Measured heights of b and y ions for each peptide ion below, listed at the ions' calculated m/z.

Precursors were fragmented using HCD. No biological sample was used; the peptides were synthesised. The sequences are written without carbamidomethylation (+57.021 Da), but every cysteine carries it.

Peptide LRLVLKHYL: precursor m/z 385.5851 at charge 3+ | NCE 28
132.10 30 y1
192.14 2 b3^2
241.68 2 b4^2
270.19 31 b2
280.66 1 y4^2
295.17 24 y2
337.21 9 y5^2
383.28 51 b3
386.74 2 y6^2
430.80 62 b7^2
432.22 38 y3
443.28 1 y7^2
482.34 63 b4
512.33 65 b8^2
521.33 100 y8^2
560.32 30 y4
595.43 11 b5
673.40 18 y5
723.52 56 b6
772.47 2 y6
860.58 2 b7

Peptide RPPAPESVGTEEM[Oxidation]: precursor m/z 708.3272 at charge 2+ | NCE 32
166.05 100 y1
254.16 14 b2
295.10 43 y2
422.25 44 b4
424.14 8 y3
446.24 4 b9^2
496.76 8 b10^2
582.21 12 y5
625.80 6 b12^2
648.35 27 b6
735.38 21 b7
834.45 66 b8
891.47 38 b9
992.52 40 b10
994.40 10 y9
1121.56 79 b11
1250.60 56 b12

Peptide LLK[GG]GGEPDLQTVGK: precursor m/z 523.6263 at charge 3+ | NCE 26
147.11 4 y1
204.13 14 y2
227.18 13 b2
266.66 2 y5^2
303.20 4 y3
323.20 2 y6^2
356.70 6 b6^2
404.25 11 y4
429.24 100 y8^2
462.74 3 b8^2
469.31 9 b3
532.31 17 y5
583.36 3 b5
645.39 17 y6
671.85 33 y12^2
712.40 35 b6
728.39 10 y13^2
760.42 14 y7
857.47 33 y8
924.48 10 b8
1100.56 2 y11

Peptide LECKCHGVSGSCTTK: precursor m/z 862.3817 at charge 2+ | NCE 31
147.11 10 y1
243.13 7 b2
248.16 18 y2
349.21 10 y3
403.16 19 b3
509.24 9 y4
531.26 6 b4
596.27 7 y5
597.26 5 y11^2
653.29 15 y6
661.30 12 y12^2
688.28 5 b12^2
691.29 24 b5
738.81 6 b13^2
740.32 51 y7
741.32 100 y13^2
789.33 10 b14^2
805.84 20 y14^2
828.35 20 b6
839.39 17 y8
885.37 7 b7
896.41 55 y9
984.44 29 b8
1033.47 53 y10
1071.47 7 b9
1193.50 41 y11
1215.52 8 b11
1321.60 9 y12
1375.56 4 b12
1481.63 6 y13
1577.65 4 b14

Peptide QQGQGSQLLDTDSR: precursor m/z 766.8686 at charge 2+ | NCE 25
175.12 4 y1
257.12 32 b2
262.15 54 y2
314.15 29 b3
377.18 18 y3
442.20 11 b4
478.23 46 y4
586.26 4 b6
593.25 100 y5
610.30 7 y11^2
638.81 18 y12^2
702.84 11 y13^2
706.34 82 y6
819.42 54 y7
827.40 4 b8
940.48 7 b9
947.48 25 y8
1034.51 21 y9
1055.51 4 b10
1091.53 64 y10
1219.59 7 y11
1271.59 4 b12
1276.61 50 y12

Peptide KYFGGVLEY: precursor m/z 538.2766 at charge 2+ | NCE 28
182.08 100 y1
292.17 4 b2
311.12 14 y2
383.22 2 b7^2
424.21 6 y3
439.23 7 b3
447.74 1 b8^2
496.26 5 b4
553.28 7 b5
637.32 5 y6
652.35 75 b6
765.43 91 b7
784.39 1 y7
894.47 95 b8

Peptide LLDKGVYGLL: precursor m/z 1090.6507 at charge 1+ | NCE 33
227.18 26 b2
245.19 5 y2
302.21 3 y3
342.20 30 b3
465.27 5 y4
470.30 32 b4
527.32 90 b5
626.39 100 b6
749.46 23 y7
789.45 38 b7
846.47 29 b8
864.48 16 y8
959.56 30 b9
977.57 7 y9

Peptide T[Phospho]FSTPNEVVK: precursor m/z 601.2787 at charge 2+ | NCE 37
147.11 47 y1
246.18 24 y2
343.20 6 y6^2
345.25 11 y3
474.29 7 y4
588.34 5 y5
685.39 100 y6
786.44 13 y7
873.47 15 y8
1020.54 3 y9

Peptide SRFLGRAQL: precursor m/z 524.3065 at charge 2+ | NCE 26
132.10 5 y1
244.14 35 b2
260.16 7 y2
359.21 23 b6^2
394.73 33 b7^2
458.76 48 b8^2
544.32 31 y5
657.40 23 y6
804.47 100 y7

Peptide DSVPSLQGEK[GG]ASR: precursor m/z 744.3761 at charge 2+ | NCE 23
203.07 1 b2
262.15 1 y2
302.13 2 b3
333.19 1 y3
575.33 1 y4
593.81 100 y10^2
599.30 1 b6
643.35 6 y11^2
686.86 1 y12^2
727.36 2 b7
761.39 6 y6
889.45 5 y7
1002.53 1 y8
1089.56 2 y9
1186.62 15 y10

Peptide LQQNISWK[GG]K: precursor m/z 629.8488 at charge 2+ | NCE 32
147.11 25 y1
242.15 66 b2
370.21 9 b3
389.25 72 y2
484.25 12 b4
509.28 6 y7^2
575.33 34 y3
597.34 7 b5
662.36 100 y4
775.45 31 y5
889.49 46 y6
1017.55 66 y7